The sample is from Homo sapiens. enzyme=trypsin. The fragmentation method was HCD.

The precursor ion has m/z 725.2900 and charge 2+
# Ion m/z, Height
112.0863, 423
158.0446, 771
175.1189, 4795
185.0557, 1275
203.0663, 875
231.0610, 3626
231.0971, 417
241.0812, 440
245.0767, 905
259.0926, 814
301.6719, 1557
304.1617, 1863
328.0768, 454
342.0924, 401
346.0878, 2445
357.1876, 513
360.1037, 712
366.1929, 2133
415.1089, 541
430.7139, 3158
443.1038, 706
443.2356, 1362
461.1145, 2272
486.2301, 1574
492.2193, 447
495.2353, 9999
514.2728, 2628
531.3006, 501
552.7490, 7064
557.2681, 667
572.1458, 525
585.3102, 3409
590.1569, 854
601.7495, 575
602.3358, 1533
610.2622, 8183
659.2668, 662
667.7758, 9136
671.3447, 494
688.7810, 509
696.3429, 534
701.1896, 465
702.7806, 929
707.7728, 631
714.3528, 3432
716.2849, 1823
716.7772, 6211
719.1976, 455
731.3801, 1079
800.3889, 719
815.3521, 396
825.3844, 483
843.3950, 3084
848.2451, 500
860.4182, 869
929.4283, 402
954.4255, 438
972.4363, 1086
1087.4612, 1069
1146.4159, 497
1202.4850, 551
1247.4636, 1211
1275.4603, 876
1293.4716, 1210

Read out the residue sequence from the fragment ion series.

Neutral mass 1448.565 Da (precursor m/z 725.2900, 2+).

y series (read from the C-terminus; start 19.018, water plus a proton):
y1 175.1189: +156.1011 = R
y2 304.1617: +129.0428 = E
y4 531.3006: +227.1389 = perhaps A + R, or L/I + N, or Q + V (order unknown)
y5 602.3358: +71.0352 = A
y6 731.3801: +129.0443 = E
y7 860.4182: +129.0381 = E
From the final y ion to the full peptide (MH+): 589.15 = residues left unassigned

The b ions, taken from the N-terminus, build up from a proton (1.007):
b2 231.0610: +230.0537 = a mass that would fit D + D
b3 346.0878: +115.0268 = D
b4 461.1145: +115.0267 = D
b5 590.1569: +129.0424 = E
b6 719.1976: +129.0407 = E
b7 848.2451: +129.0475 = E
b(n) 1146.4159: +298.1708 = residues left unassigned
b(n) 1275.4603: +129.0444 = E
Gap from the last b ion to MH+ - H2O: 156.10 = R

Together the steps give (230.0537 Da)DDEEEA(227.1389 Da)ER, with each open stretch written as its mass.

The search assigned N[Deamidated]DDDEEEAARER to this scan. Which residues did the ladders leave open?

230.0537: N[Deamidated]D, 230.054 by calculation
227.1389: AR, 227.138 by calculation
Its calculated mass is 1448.565 Da, and the precursor gives 1448.565.

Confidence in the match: near certain
Peak labels: y1 (175.1189), y2 (304.1617), y4 (531.3006), y5 (602.3358), y6 (731.3801), y6(2+) (366.1929), y7 (860.4182), y7(2+) (430.7139), y8(2+) (495.2353), y9(2+) (552.7490), y10(2+) (610.2622), y11(2+) (667.7758), b2 (231.0610), b3 (346.0878), b4 (461.1145), b5 (590.1569), b6 (719.1976), b7 (848.2451), b10 (1146.4159), b11 (1275.4603), y3-NH3 (443.2356), y4-NH3 (514.2728), y5-NH3 (585.3102), y6-NH3 (714.3528), y6-H2O(2+) (357.1876), y7-NH3 (843.3950), y8-NH3 (972.4363), y8-H2O(2+) (486.2301), y9-NH3 (1087.4612), y10-NH3 (1202.4850), y10-NH3(2+) (601.7495), y11-NH3(2+) (659.2668), b3-H2O (328.0768), b4-H2O (443.1038), b5-H2O (572.1458), b6-H2O (701.1896), a2 (203.0663), a11 (1247.4636), precursor-H2O(2+) (716.2849), precursor-NH3(2+) (716.7772), int. EE-CO (231.0971), int. EE-H2O (241.0812), int. DE (245.0767), int. EE (259.0926), int. DDE-H2O (342.0924), int. DDE (360.1037), imm R-NH3 (112.0863)